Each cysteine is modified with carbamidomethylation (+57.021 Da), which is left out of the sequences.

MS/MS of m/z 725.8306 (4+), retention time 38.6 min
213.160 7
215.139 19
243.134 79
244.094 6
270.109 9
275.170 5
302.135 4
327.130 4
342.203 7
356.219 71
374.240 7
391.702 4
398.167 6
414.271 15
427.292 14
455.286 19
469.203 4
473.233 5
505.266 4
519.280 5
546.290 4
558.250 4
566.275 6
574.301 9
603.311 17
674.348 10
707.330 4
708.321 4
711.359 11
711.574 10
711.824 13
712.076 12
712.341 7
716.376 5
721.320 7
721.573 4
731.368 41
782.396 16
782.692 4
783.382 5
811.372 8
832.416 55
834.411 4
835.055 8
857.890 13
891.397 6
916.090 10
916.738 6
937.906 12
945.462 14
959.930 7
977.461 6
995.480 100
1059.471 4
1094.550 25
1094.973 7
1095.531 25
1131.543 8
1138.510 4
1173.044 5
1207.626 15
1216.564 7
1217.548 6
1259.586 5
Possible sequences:
* GPN(deam)GAASGVAAQHSQCFGAWYAHCPGLK (strong, 95%)
PTMs: deamidation on N3
Elemental formula: C126H182N38O38S2
Explained intensity: 27%
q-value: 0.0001
Protein: Pyruvate dehydrogenase E1 component subunit beta (PSYICH_LOCUS291, A0A9P0CI83)
Assignments:
213.160 7 none
215.139 19 none
243.134 79 none
244.094 6 int(N(deam)GA)
270.109 9 b3
275.170 5 none
302.135 4 none
327.130 4 b4
342.203 7 none
356.219 71 none
374.240 7 none
391.702 4 y7(2+)
398.167 6 b5
414.271 15 y4
427.292 14 none
455.286 19 none
469.203 4 b6
473.233 5 y8(2+)
505.266 4 none
519.280 5 none
546.290 4 none
558.250 4 int(WYAH)
566.275 6 y9(2+)
574.301 9 y5
603.311 17 none
674.348 10 none
707.330 4 none
708.321 4 none
711.359 11 y6
711.574 10 y27(4+)
711.824 13 y27(4+) iso1
712.076 12 y27(4+) iso2
712.341 7 none
716.376 5 none
721.320 7 parent-18(4+)
721.573 4 parent-17(4+)
731.368 41 none
782.396 16 y7
782.692 4 none
783.382 5 none
811.372 8 y22(3+)
832.416 55 none
834.411 4 none
835.055 8 y23(3+)
857.890 13 none
891.397 6 y15(2+)
916.090 10 y26(3+)
916.738 6 none
937.906 12 none
945.462 14 y8
959.930 7 y16(2+)
977.461 6 none
995.480 100 none
1059.471 4 y18(2+)
1094.550 25 none
1094.973 7 none
1095.531 25 none
1131.543 8 y9
1138.510 4 none
1173.044 5 y21(2+)
1207.626 15 none
1216.564 7 y22(2+)
1217.548 6 none
1259.586 5 y11

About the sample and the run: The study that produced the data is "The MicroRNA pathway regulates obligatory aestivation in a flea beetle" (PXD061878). The sample was taken from Psylliodes chrysocephalus. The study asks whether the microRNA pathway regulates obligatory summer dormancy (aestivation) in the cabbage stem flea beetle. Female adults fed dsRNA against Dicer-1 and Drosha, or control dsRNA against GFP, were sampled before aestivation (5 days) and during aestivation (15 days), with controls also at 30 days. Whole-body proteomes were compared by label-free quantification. The digesting enzyme was trypsin. The fragmentation method was HCD, and the measurements were made on Q Exactive.